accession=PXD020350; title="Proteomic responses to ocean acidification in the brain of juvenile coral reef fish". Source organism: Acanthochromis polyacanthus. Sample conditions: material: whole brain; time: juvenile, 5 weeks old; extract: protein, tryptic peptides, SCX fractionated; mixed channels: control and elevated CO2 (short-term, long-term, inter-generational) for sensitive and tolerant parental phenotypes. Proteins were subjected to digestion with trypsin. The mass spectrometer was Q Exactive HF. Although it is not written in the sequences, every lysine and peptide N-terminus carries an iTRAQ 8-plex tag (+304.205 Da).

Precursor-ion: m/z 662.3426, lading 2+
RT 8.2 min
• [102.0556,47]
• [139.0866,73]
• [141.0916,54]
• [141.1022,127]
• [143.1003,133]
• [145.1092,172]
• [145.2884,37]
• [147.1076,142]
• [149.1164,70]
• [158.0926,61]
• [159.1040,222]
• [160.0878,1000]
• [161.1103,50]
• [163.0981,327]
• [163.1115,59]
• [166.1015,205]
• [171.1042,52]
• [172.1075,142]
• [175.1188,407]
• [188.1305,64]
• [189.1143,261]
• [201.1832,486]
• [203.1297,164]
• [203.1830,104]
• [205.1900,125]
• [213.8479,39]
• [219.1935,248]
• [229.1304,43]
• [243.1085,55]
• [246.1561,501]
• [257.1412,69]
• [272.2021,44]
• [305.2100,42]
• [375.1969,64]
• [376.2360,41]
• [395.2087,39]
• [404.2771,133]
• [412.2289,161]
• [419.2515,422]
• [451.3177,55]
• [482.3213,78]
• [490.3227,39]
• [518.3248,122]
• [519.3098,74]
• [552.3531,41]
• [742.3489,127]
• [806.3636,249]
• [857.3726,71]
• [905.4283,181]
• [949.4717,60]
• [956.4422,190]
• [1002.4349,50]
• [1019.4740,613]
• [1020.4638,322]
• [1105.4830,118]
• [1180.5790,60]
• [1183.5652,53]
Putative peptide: NVSSAGEEAR - secure, 99%
PTMs: only the fixed ones; Formula: C46[13C]7H90N17[15N]O21; Calculated mass: 1322.6733 Da; Precursor mass error: -2.0 ppm; Explained intensity: 25%; Cleavages seen: 5 of 9; Measured neutral mass: 1322.671 Da; Stretches of unproven order: S3-E7
Peaks accounted for: [(246.16, "y2"), (419.25, "b1"), (175.12, "y1"), (806.36, "y8"), (905.43, "y9"), (518.32, "b2"), (375.20, "y3"), (158.09, "y1-NH3"), (949.47, "b7"), (102.06, "immonium E"), (229.13, "y2-NH3"), (305.21, "whole tag"), (490.32, "a2")]